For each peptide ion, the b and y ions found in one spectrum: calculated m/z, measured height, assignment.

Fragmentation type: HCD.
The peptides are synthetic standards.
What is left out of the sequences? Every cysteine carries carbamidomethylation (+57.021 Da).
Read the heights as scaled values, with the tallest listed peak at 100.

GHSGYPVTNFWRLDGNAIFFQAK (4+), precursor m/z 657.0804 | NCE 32
(147.113, 36.8) "y1"
(195.088, 22.6) "b2"
(218.150, 10.3) "y2"
(300.132, 49.7) "b6^2+"
(339.141, 11.3) "b4"
(346.208, 11.0) "y3"
(493.277, 36.7) "y4"
(502.204, 83.1) "b5"
(599.257, 11.0) "b6"
(640.345, 100.0) "y5"
(690.375, 12.3) "y12^2+"
(698.326, 19.7) "b7"
(753.429, 10.4) "y6"
(783.415, 28.4) "y13^2+"
(844.402, 15.9) "b15^2+"
(856.949, 17.6) "y14^2+"
(901.424, 14.6) "b16^2+"
(913.416, 14.3) "b9"
(913.970, 25.4) "y15^2+"
(936.942, 19.5) "b17^2+"
(964.494, 26.2) "y16^2+"

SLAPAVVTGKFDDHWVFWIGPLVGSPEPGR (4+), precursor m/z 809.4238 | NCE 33
(175.119, 5.8) "y1"
(201.123, 35.4) "b2"
(272.160, 12.0) "b3"
(278.148, 16.1) "y5^2+"
(321.664, 4.6) "y6^2+"
(329.193, 30.7) "y3"
(369.213, 1.5) "b4"
(440.250, 2.1) "b5"
(458.236, 3.2) "y4"
(504.777, 9.4) "y10^2+"
(533.288, 2.9) "y11^2+"
(539.319, 11.8) "b6"
(555.289, 46.5) "y5"
(624.321, 1.8) "b17^3+"
(638.387, 3.4) "b7"
(642.321, 19.6) "y6"
(699.342, 100.0) "y7"
(719.870, 1.9) "b14^2+"
(798.410, 30.5) "y8"
(812.910, 4.0) "b15^2+"
(862.444, 8.7) "b16^2+"
(911.495, 6.1) "y9"
(935.978, 9.8) "b17^2+"
(969.501, 1.8) "b27^3+"
(1008.547, 9.6) "y10"
(1029.018, 8.2) "b18^2+"
(1065.569, 9.8) "y11"
(1085.560, 4.3) "b19^2+"
(1114.070, 13.4) "b20^2+"
(1178.653, 2.7) "y12"
(1219.139, 2.8) "b22^2+"

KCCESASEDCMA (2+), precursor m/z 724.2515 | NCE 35
(221.095, 84.5) "y2"
(289.133, 14.7) "b2"
(381.126, 23.1) "y3"
(412.157, 13.8) "b7^2+"
(449.164, 12.1) "b3"
(476.679, 6.9) "b8^2+"
(534.192, 34.8) "b9^2+"
(578.206, 35.8) "b4"
(614.207, 7.6) "b10^2+"
(665.238, 28.6) "b5"
(736.275, 100.0) "b6"
(823.307, 56.8) "b7"
(952.350, 48.8) "b8"
(1067.377, 90.0) "b9"
(1227.407, 52.7) "b10"

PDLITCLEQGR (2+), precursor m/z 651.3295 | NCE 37
(175.119, 5.9) "y1"
(213.087, 100.0) "b2"
(232.140, 5.1) "y2"
(326.171, 58.9) "b3"
(360.199, 13.8) "y3"
(439.255, 3.3) "b4"
(489.242, 9.5) "y4"
(540.303, 0.7) "b5"
(602.326, 11.3) "y5"
(762.356, 27.1) "y6"
(863.404, 97.5) "y7"
(976.488, 39.0) "y8"
(1089.572, 21.5) "y9"
(1204.599, 22.5) "y10"

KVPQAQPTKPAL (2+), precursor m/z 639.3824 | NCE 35
(132.102, 3.4) "y1"
(203.139, 6.4) "y2"
(228.171, 15.3) "b2"
(300.192, 88.3) "y3"
(313.697, 1.4) "y6^2+"
(413.245, 1.3) "y8^2+"
(428.287, 12.4) "y4"
(453.282, 1.6) "b4"
(477.274, 4.2) "y9^2+"
(525.801, 100.0) "y10^2+"
(529.334, 2.3) "y5"
(538.317, 2.0) "b10^2+"
(575.335, 4.1) "y11^2+"
(626.387, 60.2) "y6"
(652.378, 8.4) "b6"
(749.430, 1.5) "b7"
(754.446, 3.3) "y7"
(825.483, 27.4) "y8"
(850.478, 5.6) "b8"
(953.541, 6.0) "y9"
(978.573, 16.7) "b9"
(1050.594, 45.0) "y10"
(1149.663, 1.9) "y11"

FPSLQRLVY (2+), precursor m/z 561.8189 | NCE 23
(182.081, 15.7) "y1"
(245.128, 17.3) "b2"
(281.150, 6.4) "y2"
(332.160, 3.6) "b3"
(365.206, 1.2) "b6^2+"
(394.234, 0.6) "y3"
(421.748, 10.6) "b7^2+"
(439.758, 3.4) "y7^2+"
(445.245, 4.0) "b4"
(471.282, 100.0) "b8^2+"
(488.285, 77.0) "y8^2+"
(550.335, 5.8) "y4"
(573.303, 2.8) "b5"
(678.393, 11.5) "y5"
(729.404, 2.0) "b6"
(791.477, 6.6) "y6"
(842.488, 8.5) "b7"
(878.509, 36.6) "y7"
(941.557, 12.1) "b8"
(975.562, 7.1) "y8"